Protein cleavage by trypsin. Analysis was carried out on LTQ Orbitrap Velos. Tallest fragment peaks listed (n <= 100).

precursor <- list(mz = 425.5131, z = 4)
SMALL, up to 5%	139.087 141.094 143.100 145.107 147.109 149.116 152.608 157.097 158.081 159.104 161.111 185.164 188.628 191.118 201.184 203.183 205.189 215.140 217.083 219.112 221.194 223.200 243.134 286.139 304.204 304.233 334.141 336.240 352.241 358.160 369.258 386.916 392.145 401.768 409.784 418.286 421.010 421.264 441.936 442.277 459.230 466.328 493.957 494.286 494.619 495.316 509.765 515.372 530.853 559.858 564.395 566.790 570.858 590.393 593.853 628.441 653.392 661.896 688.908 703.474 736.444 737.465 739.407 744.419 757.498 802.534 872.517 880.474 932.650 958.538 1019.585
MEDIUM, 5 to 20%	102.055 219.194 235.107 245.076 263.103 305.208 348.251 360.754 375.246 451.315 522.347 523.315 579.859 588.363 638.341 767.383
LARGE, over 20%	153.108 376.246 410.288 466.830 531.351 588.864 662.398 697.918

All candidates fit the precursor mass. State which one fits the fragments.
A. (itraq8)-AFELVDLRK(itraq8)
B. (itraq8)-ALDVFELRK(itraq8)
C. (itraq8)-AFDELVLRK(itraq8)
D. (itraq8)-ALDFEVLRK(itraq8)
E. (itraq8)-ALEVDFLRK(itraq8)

Answer C: (itraq8)-AFDELVLRK(itraq8). Counting the matched b and y ions gives 7 for A, 5 for B, 14 for C, 7 for D and 5 for E.

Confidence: very high, 99%
Explained peaks:
y1: 451.32
y3++: 360.75
y4++: 410.29
y5: 932.65
y5++: 466.83
y6++: 531.35
y7++: 588.86
y8++: 662.40
y8+++: 441.94
b1: 376.25
b2: 523.32
b3: 638.34
b4: 767.38
b5: 880.47
y2-NH3: 590.39
y3-NH3: 703.47
y3-NH3++: 352.24
y4-NH3: 802.53
y6-H2O++: 522.35
y7-H2O++: 579.86
y8-H2O++: 653.39
a1: 348.25
a2: 495.32
precursor-H2O++++: 421.01
int EL-CO: 215.14
int DE-CO: 217.08
int FD-CO: 235.11
int EL: 243.13
int DE: 245.08
int FD: 263.10
int DEL: 358.16
int VLR: 369.26
int FDE: 392.15
Imm-E: 102.06
precursor-H2O++++ iso1: 421.26